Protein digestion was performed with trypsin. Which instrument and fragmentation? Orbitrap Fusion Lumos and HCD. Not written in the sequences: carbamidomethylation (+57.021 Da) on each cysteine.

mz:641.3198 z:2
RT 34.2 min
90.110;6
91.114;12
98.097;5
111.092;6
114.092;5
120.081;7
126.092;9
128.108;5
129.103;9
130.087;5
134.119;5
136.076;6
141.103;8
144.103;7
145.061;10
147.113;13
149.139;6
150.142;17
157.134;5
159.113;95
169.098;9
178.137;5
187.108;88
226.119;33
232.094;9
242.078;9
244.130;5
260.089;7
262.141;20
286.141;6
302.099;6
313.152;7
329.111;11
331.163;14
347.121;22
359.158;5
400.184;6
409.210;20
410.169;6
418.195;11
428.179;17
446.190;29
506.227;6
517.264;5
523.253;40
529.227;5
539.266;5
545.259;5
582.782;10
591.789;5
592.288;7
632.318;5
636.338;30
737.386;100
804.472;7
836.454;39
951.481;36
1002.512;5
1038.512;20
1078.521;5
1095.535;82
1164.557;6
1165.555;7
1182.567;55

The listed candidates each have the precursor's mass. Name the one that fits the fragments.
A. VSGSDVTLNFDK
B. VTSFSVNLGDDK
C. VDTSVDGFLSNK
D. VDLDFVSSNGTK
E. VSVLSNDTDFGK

A fits best.

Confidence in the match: 99%
Ion assignments: 147.113 is y1, 262.141 is y2, 409.210 is y3, 523.253 is y4, 636.338 is y5, 737.386 is y6, 836.454 is y7, 951.481 is y8, 1038.512 is y9, 1095.535 is y10, 1182.567 is y11, 591.789 is y11^2, 187.108 is b2, 244.130 is b3, 331.163 is b4, 446.190 is b5, 545.259 is b6, 129.103 is y1-H2O, 130.087 is y1-NH3, 506.227 is y4-NH3, 539.266 is y10-H2O^2, 1164.557 is y11-H2O, 582.782 is y11-H2O^2, 169.098 is b2-H2O, 226.119 is b3-H2O, 313.152 is b4-H2O, 428.179 is b5-H2O, 159.113 is a2, 418.195 is a5, 517.264 is a6, 632.318 is precursor-H2O^2, 145.061 is internal-SG, 232.094 is internal-SGS, 242.078 is internal-GSD-H2O, 260.089 is internal-GSD, 347.121 is internal-SGSD, 359.158 is internal-GSDV, 120.081 is imm F, 592.288 is y11^2 13C, 1165.555 is y11-H2O 13C